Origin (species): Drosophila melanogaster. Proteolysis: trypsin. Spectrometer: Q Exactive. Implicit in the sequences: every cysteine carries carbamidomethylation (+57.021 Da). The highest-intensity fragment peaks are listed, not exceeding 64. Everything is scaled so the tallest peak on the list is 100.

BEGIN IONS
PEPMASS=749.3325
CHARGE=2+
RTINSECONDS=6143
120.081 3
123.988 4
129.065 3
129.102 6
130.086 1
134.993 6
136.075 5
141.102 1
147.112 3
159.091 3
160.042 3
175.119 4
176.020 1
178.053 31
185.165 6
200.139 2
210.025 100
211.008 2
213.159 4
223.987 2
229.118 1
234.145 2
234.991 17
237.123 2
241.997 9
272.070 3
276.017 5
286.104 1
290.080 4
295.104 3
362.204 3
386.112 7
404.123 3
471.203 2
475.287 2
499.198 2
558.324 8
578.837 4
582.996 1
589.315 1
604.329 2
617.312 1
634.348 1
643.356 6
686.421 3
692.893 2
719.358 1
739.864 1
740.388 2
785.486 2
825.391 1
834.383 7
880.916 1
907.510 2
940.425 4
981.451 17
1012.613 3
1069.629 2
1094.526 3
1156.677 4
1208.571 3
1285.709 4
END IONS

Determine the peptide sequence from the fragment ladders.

Precursor m/z 749.3325 at 2+ works out to 1496.650 Da neutral mass.

y series, read from the C-terminus, beginning at water plus a proton (19.018):
y1 147.112: +128.094 = K
y2 234.145: +87.033 = S
y3 362.204: +128.059 = Q
y4 475.287: +113.083 = L/I
y5 604.329: +129.042 = E
y6 719.358: +115.029 = D
y7 834.383: +115.025 = D
y8 981.451: +147.068 = F
y9 1094.526: +113.075 = L/I
y10 1208.571: +114.045 = N
Last y ion to MH+: 289.09 = a gap consistent with C(+57.02) + E

The b-ion series, read from the N-terminus, with a start of 1.007 (one proton):
b2 290.080: +289.073 = a gap consistent with C(+57.02) + E
b3 404.123: +114.043 = N

These singly charged ions give only part of the sequence: [289.073 Da]NLFDDELQSK. Each L may be isoleucine.

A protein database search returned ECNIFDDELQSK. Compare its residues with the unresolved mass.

- EC[+57.0215]: calculated 289.073, observed 289.073
The peptide's calculated mass is 1496.645 Da.

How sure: near certain, 99%
Assigned peaks: 147.112 y1; 234.145 y2; 362.204 y3; 475.287 y4; 604.329 y5; 719.358 y6; 834.383 y7; 981.451 y8; 1094.526 y9; 1208.571 y10; 290.080 b2; 404.123 b3; 129.102 y1-18; 130.086 y1-17; 272.070 b2-18; 386.112 b3-18; 499.198 b4-18; 120.081 immonium F